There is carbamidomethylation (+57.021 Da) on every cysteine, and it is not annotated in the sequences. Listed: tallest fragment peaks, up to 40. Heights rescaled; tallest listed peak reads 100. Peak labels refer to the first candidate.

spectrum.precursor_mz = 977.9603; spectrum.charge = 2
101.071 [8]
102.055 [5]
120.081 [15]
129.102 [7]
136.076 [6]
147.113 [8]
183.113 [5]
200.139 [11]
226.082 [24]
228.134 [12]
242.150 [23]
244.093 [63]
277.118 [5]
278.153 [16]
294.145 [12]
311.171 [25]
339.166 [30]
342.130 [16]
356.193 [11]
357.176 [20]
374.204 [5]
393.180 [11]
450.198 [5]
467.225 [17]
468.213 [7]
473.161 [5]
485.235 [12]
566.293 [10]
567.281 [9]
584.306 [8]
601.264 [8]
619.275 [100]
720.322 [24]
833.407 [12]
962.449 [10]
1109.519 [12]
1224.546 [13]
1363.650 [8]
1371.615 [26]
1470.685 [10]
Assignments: y(1) = 147.113; y(2) = 278.153; y(3) = 393.180; y(10) = 1224.546; y(11) = 1371.615; y(12) = 1470.685; b(2) = 244.093; b(3) = 357.176; b(4) = 485.235; b(5) = 584.306; y(1)-H2O = 129.102; b(2)-H2O = 226.082; b(3)-H2O = 339.166; b(4)-H2O = 467.225; b(4)-NH3 = 468.213; b(5)-H2O = 566.293; b(5)-NH3 = 567.281; a(1) = 102.055; NI-CO internal = 200.139; NI internal = 228.134; IQ internal = 242.150; FE internal = 277.118; NIQ internal = 356.193; immonium Q = 101.071; immonium F = 120.081
Match: ENIQVFEFELPSEDMK 0.80; else ENIQVFEFELSPEDMK 0.20

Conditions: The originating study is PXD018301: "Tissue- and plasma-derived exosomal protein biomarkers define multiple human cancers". The study covers Homo sapiens and Mus musculus. Sample details: strain: 4T1 (breast cancer cell line); material: exosomes from cell culture supernatant; extract: sequential ultracentrifugation, tryptic digest. The proteins were cleaved with trypsin. Fragmented using HCD.